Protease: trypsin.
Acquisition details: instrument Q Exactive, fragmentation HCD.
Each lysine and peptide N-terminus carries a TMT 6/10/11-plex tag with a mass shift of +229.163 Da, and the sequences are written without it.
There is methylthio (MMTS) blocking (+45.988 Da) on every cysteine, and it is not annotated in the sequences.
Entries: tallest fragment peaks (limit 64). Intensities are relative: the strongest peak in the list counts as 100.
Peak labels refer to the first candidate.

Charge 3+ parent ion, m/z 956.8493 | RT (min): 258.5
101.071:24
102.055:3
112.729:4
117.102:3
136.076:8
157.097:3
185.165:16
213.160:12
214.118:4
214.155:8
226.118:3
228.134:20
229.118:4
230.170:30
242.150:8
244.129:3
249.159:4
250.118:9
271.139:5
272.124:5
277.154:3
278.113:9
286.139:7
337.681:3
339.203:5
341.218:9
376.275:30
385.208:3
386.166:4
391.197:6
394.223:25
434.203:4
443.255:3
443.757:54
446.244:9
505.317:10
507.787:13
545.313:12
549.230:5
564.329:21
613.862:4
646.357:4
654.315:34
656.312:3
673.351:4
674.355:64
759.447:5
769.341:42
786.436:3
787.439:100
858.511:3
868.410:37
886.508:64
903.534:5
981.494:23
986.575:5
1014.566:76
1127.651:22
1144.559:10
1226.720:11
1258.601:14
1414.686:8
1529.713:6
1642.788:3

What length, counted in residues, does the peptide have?
It contains 21 residues.

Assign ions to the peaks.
{"376.275": "y1+ +K", "505.317": "y2+ +E", "654.315": "y3+ +C", "769.341": "y4+ +D", "868.410": "y5+ +V", "981.494": "y6+ +L", "1144.559": "y7+ +Y", "1258.601": "y8+ +N", "1414.686": "y10+ +GV", "1529.713": "y11+ +D", "1642.788": "y12+ +I", "446.244": "b2+ +SE", "545.313": "b3+ +V", "674.355": "b4+ +E", "787.439": "b5+ +L", "886.508": "b6+ +V", "1014.566": "b7+ +Q", "1127.651": "b8+ +I", "1226.720": "b9+ +V", "646.357": "a4+", "759.447": "a5+", "858.511": "a6+", "986.575": "a7+", "157.097": "internal-GV", "185.165": "internal-LV-CO", "213.160": "internal-LV", "214.118": "internal-VN", "214.155": "internal-QI-CO", "228.134": "internal-VQ", "229.118": "internal-EV", "242.150": "internal-QI", "249.159": "internal-YL-CO", "250.118": "internal-NY-CO", "271.139": "internal-GVN", "272.124": "internal-DGV", "277.154": "internal-YL", "278.113": "internal-NY", "286.139": "internal-IDG", "341.218": "internal-LVQ", "385.208": "internal-VIDG", "386.166": "internal-DGVN", "391.197": "internal-NYL", "434.203": "internal-GVNY", "101.071": "immonium Q", "102.055": "immonium E", "136.076": "immonium Y", "230.170": "whole tag"}

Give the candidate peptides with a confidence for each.
SEVELVQIVIDGVNYLVDCEK
Estimated confidence: secure, 99%
Could also be: none found

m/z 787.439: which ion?
The peak at m/z 787.439 belongs to b5+, i.e. the first 5 residues (SEVEL), charge 1+.

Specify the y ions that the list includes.
y1, y2, y3, y4, y5, y6, y7, y8, y10, y11 and y12.

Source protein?
Creatine kinase S-type, mitochondrial (CKMT2, O77814), residues 379 to 399.